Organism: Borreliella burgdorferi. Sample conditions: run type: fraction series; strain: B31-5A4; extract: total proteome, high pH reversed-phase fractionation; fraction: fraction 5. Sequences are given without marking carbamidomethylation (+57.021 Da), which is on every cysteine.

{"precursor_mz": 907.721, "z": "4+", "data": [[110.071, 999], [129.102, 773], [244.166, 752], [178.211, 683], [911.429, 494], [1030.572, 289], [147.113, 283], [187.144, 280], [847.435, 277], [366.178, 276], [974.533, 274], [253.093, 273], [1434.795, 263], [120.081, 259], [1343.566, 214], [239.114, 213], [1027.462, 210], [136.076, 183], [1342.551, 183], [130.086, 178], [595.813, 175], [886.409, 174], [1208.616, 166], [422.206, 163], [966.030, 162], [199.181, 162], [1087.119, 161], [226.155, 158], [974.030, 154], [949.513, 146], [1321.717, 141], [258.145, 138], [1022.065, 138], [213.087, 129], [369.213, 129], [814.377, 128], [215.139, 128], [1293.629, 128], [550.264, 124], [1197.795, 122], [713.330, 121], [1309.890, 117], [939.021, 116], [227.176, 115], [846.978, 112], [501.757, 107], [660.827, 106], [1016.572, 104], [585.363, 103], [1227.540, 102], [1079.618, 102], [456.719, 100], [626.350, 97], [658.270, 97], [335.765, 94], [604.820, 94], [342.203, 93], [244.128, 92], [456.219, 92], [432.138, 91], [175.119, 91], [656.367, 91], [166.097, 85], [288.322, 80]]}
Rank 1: DHIKEVNLSATLIKEPSAIIIDSNDPTYQM[Oxidation]QK (0.99)
Molecular formula: C158H259N41O54S; Calculated monoisotopic mass: 3626.8502 Da; Measured neutral mass: 3626.855 Da; Residues the ladder does not order: D1-H2, K4-L8, S9-T11, K14-A18, S23-D25, M30-Q31
Peak assignments:
imm(H) 110.071
y1-H2O 129.102
y7 911.429
b19++ 1030.572
y1 147.113
internal TL-CO 187.144
y7-CH4SO 847.435
b3 366.178
b18++ isotope 974.533
b2 253.093
b13 1434.795
y11 isotope 1343.566
imm(Y) 136.076
y11 1342.551
y1-NH3 130.086
b11-H2O++ 595.813
b11 1208.616
y3 422.206
internal LI-CO 199.181
b20++ 1087.119
b18++ 974.030
b8 949.513
b12 1321.717
y2-NH3 258.145
b19-NH3++ 1022.065
internal DP 213.087
internal PSAI 369.213
y6 814.377
internal TL 215.139
y4 550.264
y5 713.330
internal LI 227.176
y10 1227.540
y7++ isotope 456.719
b11++ 604.820
internal IID 342.203
y7++ 456.219
internal DSND 432.138